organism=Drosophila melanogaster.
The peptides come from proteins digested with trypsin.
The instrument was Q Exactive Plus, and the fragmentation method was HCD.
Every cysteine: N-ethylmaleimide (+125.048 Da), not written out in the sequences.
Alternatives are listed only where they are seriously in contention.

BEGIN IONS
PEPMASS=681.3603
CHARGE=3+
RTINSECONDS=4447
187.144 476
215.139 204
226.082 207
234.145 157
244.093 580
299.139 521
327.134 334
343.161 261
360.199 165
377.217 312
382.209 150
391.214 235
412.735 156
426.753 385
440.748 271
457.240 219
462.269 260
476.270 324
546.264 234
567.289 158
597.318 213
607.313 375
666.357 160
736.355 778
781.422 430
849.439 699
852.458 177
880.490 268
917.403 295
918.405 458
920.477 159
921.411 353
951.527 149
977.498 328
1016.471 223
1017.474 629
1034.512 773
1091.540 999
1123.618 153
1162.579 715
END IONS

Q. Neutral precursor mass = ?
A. 2041.059 Da, found by subtracting 1.00728 from the m/z and multiplying the difference by 3.

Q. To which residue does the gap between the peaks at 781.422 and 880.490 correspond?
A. The gap equals 99.068 and corresponds to valine (V), which has a residue mass of 99.068.

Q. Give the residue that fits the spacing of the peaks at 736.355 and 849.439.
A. Delta = 113.084; match: leucine or isoleucine (L/I) (residue mass 113.084).

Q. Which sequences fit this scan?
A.
  TIKHDSVVAGGGAIEMELSK [confident]

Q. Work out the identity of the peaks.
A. y2 at 234.145, y4 at 476.270, y5 at 607.313, y6 at 736.355, y7 at 849.439, y8 at 920.477, y9 at 977.498, y10 at 1034.512, y11 at 1091.540, y12 at 1162.579, b2 at 215.139, b7 at 781.422, b7++ at 391.214, b8 at 880.490, b8++ at 440.748, b9 at 951.527, b13++ at 597.318, b7-H2O++ at 382.209, a2 at 187.144

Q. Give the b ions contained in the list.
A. b2, b7, b8, b9 and b13.